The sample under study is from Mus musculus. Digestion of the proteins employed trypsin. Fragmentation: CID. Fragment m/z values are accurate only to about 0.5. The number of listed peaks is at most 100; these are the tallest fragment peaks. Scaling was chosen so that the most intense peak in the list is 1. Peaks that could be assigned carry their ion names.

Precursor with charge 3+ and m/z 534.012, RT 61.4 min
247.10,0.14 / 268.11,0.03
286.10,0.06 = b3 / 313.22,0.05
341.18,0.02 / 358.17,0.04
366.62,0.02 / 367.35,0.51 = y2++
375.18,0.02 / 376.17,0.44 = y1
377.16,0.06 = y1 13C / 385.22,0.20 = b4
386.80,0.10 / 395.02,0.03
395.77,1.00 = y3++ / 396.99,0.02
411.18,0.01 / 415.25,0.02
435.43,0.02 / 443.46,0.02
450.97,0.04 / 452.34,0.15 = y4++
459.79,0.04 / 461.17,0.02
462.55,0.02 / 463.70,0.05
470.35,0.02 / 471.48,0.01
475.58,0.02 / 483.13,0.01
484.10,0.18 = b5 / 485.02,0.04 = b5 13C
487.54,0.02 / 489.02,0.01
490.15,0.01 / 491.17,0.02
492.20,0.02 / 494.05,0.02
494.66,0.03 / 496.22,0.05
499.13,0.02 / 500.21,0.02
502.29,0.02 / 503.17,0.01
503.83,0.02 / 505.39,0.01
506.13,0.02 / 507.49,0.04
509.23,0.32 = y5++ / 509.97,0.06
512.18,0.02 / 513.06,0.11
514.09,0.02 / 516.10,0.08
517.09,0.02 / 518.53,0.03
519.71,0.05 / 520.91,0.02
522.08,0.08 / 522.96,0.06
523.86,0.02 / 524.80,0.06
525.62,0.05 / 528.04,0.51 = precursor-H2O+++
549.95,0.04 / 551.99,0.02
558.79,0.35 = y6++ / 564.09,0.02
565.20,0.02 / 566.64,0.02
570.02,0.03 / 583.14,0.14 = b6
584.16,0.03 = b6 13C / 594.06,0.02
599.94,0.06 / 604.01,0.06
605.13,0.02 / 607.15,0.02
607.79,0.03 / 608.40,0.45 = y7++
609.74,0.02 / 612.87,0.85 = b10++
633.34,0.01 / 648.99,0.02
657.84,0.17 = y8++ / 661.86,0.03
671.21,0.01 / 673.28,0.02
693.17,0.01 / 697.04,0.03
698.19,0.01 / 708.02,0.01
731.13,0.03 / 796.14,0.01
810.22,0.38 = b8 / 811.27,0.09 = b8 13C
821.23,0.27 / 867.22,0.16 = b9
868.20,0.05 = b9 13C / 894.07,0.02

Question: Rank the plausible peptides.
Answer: (ac)-ATAVVVNIGK(tmt)K(tmt) (99%)